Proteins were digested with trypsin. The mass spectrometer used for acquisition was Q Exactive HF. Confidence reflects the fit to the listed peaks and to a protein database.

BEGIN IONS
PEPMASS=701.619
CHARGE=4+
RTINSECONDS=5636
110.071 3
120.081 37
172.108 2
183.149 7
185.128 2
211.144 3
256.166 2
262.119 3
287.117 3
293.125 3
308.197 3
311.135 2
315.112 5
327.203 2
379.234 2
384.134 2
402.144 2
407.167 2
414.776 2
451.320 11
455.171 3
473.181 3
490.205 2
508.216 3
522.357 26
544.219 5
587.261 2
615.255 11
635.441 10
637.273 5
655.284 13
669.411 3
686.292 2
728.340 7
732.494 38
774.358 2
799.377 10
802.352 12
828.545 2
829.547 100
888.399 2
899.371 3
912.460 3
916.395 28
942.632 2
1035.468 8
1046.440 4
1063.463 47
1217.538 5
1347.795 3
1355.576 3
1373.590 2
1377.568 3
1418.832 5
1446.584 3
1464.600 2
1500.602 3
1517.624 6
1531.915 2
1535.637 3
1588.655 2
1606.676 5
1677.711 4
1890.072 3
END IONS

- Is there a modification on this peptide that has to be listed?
  Yes, modified as follows: carbamidomethylation on C12 and a TMTpro tag on K24.

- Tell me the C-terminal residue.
  K = lysine.

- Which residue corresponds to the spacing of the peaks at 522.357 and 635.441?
  The separation is 113.084, consistent with leucine or isoleucine (L/I) at residue mass 113.084.

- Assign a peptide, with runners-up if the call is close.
  HGPDTFFNFPGC[Carbamidomethyl]SAAAIALPPIAK[TMTpro] 99%

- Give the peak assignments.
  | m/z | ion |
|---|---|
| 451.320 | y1 |
| 522.357 | y2 |
| 635.441 | y3 |
| 732.494 | y4 |
| 829.547 | y5 |
| 942.632 | y6 |
| 407.167 | b4 |
| 508.216 | b5 |
| 655.284 | b6 |
| 802.352 | b7 |
| 916.395 | b8 |
| 1063.463 | b9 |
| 1217.538 | b11 |
| 1377.568 | b12 |
| 1464.600 | b13 |
| 1535.637 | b14 |
| 1606.676 | b15 |
| 1677.711 | b16 |
| 490.205 | b5-H2O |
| 637.273 | b6-H2O |
| 899.371 | b8-NH3 |
| 1046.440 | b9-NH3 |
| 1446.584 | b13-H2O |
| 1517.624 | b14-H2O |
| 1588.655 | b15-H2O |
| 774.358 | a7 |
| 888.399 | a8 |
| 1035.468 | a9 |
| 183.149 | int. LP-CO |
| 185.128 | int. AI |
| 211.144 | int. LP |
| 256.166 | int. AAI |
| 262.119 | int. FN |
| 308.197 | int. LPP |
| 315.112 | int. PGC[Carbamidomethyl] |
| 327.203 | int. AAAI |
| 379.234 | int. ALPP |
| 402.144 | int. PGC[Carbamidomethyl]S |
| 473.181 | int. PGC[Carbamidomethyl]SA |
| 544.219 | int. PGC[Carbamidomethyl]SAA |
| 110.071 | imm H |
| 120.081 | imm F |

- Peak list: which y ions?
  y1, y2, y3, y4, y5 and y6.

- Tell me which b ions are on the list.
  b4, b5, b6, b7, b8, b9, b11, b12, b13, b14, b15 and b16.

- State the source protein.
  Neurobeachin (Nbea, A0A8I6AP41), residues 219 to 242.

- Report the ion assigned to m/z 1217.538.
  The ion b11 gives the peak at m/z 1217.538; it corresponds to the first 11 residues (HGPDTFFNFPG), charge 1+.